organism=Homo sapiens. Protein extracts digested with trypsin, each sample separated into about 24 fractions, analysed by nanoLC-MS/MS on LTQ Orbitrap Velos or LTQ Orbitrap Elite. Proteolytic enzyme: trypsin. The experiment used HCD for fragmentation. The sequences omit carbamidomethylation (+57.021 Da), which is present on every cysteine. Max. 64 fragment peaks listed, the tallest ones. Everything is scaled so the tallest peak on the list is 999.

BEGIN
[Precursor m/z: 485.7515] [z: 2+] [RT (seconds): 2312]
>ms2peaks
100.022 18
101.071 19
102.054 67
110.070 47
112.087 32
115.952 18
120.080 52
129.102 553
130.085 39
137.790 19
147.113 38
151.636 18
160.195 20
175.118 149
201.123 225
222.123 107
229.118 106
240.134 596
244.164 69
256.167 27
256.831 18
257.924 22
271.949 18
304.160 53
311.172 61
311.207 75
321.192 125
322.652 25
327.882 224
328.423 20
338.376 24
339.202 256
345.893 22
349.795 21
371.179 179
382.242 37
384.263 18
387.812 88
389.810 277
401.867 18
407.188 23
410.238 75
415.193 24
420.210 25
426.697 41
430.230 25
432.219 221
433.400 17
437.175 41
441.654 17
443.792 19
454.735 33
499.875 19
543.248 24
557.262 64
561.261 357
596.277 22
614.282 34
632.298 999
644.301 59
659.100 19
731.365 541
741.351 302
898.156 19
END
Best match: [-17.0265]-QKVAEQER (very strong, 99%)
Monoisotopic mass: 969.4880 Da
Error: +0.5 ppm
Intensity explained: 56%
Protein match: Nuclear mitotic apparatus protein 1 (NUMA1, Q14980)
Organism: Homo sapiens
Order not shown by the fragments: none
Peaks accounted for: Q immonium = 101.07, E immonium = 102.05, R-NH3 immonium = 112.09, y1 = 175.12, b2-H2O = 222.12, b2 = 240.13, y2 = 304.16, a3 = 311.21, b3-H2O = 321.19, b3 = 339.20, a4 = 382.24, b4 = 410.24, y3-NH3 = 415.19, y7++ = 430.23, y3 = 432.22, y4-H2O = 543.25, y4 = 561.26, y5-H2O = 614.28, y5 = 632.30, y6 = 731.37